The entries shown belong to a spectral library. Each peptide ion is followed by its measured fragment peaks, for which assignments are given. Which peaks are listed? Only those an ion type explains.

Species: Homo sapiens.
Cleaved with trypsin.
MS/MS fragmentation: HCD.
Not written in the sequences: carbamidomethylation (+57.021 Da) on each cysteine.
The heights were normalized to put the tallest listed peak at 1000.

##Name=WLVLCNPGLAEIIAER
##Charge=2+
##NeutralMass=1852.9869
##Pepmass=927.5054
159.092  43 [imm(W)]
175.119  43 [y1]
213.160  37 [internal LV]
272.175  328 [a2]
300.170  625 [b2]
399.238  350 [b3]
488.284  78 [y4]
730.413  61 [y6]
801.442  212 [y7]
914.532  59 [y8]
971.553  221 [y9]
1068.604  1000 [y10]
1182.651  372 [y11]
1342.669  535 [y12]
1455.760  526 [y13]
1554.834  91 [y14]
How sure: very high

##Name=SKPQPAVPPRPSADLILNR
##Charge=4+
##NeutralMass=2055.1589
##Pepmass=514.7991
175.119  149 [y1]
226.118  130 [internal PQ]
269.653  62 [b5 2+]
272.134  26 [y2-NH3]
289.161  30 [y2]
305.172  56 [b6 2+]
394.209  30 [internal PQPA]
402.247  254 [y3]
424.218  53 [b4-NH3]
441.245  130 [b4]
450.261  27 [y12 3+]
577.835  68 [y10 2+]
609.336  126 [b6]
626.364  264 [y11 2+]
628.413  93 [y5]
666.377  86 [y12-NH3 2+]
674.888  1000 [y12 2+]
714.881  74 [b14 2+]
715.382  78 [b14 2+ isotope]
724.421  142 [y13 2+]
808.464  28 [y15 2+]
808.971  54 [y15 2+ isotope]
998.565  99 [y9]
How sure: very high

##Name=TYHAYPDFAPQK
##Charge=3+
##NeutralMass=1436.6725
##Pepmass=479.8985
101.071  92 [imm(Q)]
110.072  329 [imm(H)]
120.081  1000 [imm(F)]
129.102  160 [y1-H2O]
136.076  272 [imm(Y)]
147.113  111 [y1]
198.124  105 [internal PQ-CO]
209.103  199 [internal HA]
213.087  333 [internal PD]
226.118  494 [internal PQ]
237.124  76 [a2]
257.162  125 [y2-H2O]
258.145  163 [y2-NH3]
275.172  88 [y2]
301.130  72 [internal YH]
372.168  122 [internal YHA]
372.224  978 [y3]
384.166  72 [b3-H2O]
401.710  80 [y7 2+]
402.175  324 [b3]
443.262  259 [y4]
473.214  330 [b4]
590.333  167 [y5]
608.279  115 [a5]
636.276  328 [b5]
705.357  176 [y6]
802.403  66 [y7]
848.357  162 [b7]
995.420  59 [b8]
How sure: very high